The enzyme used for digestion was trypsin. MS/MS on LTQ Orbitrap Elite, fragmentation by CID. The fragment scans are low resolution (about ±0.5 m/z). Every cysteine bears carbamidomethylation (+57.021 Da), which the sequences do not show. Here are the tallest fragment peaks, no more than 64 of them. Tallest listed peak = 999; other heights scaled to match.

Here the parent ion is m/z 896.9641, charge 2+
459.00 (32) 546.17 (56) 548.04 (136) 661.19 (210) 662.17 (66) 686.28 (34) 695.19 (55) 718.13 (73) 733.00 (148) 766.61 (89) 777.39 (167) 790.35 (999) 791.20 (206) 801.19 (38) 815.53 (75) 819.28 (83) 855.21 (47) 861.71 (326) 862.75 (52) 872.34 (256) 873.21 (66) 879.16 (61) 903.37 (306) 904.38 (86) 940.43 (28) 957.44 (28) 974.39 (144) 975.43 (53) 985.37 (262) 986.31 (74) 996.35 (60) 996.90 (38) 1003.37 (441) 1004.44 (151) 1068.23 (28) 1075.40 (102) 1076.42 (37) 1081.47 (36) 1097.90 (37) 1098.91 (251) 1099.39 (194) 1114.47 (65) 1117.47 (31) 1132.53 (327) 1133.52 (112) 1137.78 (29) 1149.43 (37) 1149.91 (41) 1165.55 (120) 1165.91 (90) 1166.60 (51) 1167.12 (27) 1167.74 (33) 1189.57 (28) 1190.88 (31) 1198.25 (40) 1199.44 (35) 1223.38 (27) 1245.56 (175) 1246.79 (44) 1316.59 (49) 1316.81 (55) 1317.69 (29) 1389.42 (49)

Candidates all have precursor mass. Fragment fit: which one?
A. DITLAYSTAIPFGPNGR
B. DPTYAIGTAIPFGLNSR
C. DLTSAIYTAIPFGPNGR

B
Ion matches (b and y): 0 for A, 13 for B and 0 for C.

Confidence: 99%
Identified fragments:
  459.00 b4-H2O+
  546.17 y5+
  548.04 b5+
  661.19 b6+
  662.17 b6+ iso1
  718.13 b7+
  790.35 y7+
  791.20 y7+ iso1
  801.19 b8-H2O+
  819.28 b8+
  872.34 b9-H2O+
  873.21 b9-H2O+ iso1
  903.37 y8+
  904.38 y8+ iso1
  957.44 y9-NH3+
  974.39 y9+
  985.37 b10-H2O+
  986.31 b10-H2O+ iso1
  1003.37 b10+
  1004.44 b10+ iso1
  1075.40 y10+
  1076.42 y10+ iso1
  1114.47 y11-H2O+
  1132.53 y11+
  1133.52 y11+ iso1
  1245.56 y12+
  1316.59 y13+